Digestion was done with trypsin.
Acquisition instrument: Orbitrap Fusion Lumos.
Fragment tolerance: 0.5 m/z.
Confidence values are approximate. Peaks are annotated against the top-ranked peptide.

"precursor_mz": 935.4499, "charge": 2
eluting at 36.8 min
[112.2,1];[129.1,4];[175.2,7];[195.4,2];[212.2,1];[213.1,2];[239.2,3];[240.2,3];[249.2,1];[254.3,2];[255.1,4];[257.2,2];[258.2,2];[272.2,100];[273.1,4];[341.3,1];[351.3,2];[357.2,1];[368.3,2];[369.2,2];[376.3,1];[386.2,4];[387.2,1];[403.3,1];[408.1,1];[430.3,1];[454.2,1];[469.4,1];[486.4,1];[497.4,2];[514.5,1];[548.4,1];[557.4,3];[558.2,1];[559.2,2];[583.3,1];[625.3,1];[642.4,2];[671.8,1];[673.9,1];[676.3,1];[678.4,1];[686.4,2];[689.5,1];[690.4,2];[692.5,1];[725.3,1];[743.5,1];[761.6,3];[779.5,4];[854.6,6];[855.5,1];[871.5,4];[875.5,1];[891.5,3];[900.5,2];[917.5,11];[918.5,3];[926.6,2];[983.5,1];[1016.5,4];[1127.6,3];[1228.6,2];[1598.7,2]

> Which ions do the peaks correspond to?
175.2: y1 | 239.2: b2-H2O | 255.1: y2-NH3 | 257.2: b2 | 272.2: y2 | 386.2: b3 | 497.4: b4-NH3 | 557.4: y5 | 558.2: y5 isotope | 642.4: b5 | 686.4: y6 | 854.6: y8 | 855.5: y8 isotope | 871.5: y16^2 | 1016.5: b9 | 1127.6: y11 | 1228.6: y12 | 1598.7: b15

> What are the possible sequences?
KQEQQTGSEPAEAVDPR
Conf.: 99%

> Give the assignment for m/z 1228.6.
At m/z 1228.6 the ion is y12, which denotes the last 12 residues (TGSEPAEAVDPR), charge 1+.